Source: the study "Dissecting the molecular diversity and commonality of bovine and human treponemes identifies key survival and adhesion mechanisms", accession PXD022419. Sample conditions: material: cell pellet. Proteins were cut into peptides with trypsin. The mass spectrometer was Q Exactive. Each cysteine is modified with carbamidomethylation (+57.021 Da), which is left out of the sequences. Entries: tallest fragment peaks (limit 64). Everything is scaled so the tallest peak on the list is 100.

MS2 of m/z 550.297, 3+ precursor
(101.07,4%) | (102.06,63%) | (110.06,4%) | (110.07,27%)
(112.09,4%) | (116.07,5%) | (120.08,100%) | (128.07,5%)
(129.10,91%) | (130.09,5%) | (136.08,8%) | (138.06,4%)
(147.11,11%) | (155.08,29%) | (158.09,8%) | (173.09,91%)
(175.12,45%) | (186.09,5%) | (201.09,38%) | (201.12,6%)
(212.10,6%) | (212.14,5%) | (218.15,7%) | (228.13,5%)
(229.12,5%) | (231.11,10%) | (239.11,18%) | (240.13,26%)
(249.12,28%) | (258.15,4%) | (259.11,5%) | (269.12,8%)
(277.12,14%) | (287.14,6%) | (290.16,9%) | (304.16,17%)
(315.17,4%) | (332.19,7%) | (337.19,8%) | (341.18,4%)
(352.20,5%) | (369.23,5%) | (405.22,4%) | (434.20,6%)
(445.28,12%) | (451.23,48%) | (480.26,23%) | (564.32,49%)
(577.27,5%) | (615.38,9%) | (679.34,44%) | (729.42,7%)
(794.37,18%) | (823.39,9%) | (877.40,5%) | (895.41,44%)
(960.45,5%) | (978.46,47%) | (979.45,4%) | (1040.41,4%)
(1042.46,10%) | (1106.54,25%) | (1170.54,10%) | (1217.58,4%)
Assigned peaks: 147.11 is y1 +K, 218.15 is y2 +A, 332.19 is y3 +N, 445.28 is y4 +I, 615.38 is y6 +GI, 729.42 is y7 +N, 239.11 is b2 +HT, 352.20 is b3 +L, 480.26 is b4 +Q, 823.39 is b7 +IDD, 129.10 is y1-H2O, 130.09 is y1-NH3, 201.12 is y2-NH3, 315.17 is y3-NH3, 405.22 is y8-NH3^2, 101.07 is imm Q, 110.07 is imm H
Proposed sequence: HTLQIDDPNGIINAK (90%)
Mods: none
Formula: C71H117N21O24
Monoisotopic mass: 1647.8580 Da
Share of listed intensity explained: 22%
Bond coverage: 10 of 14
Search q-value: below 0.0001
Observed mass: 1647.869 Da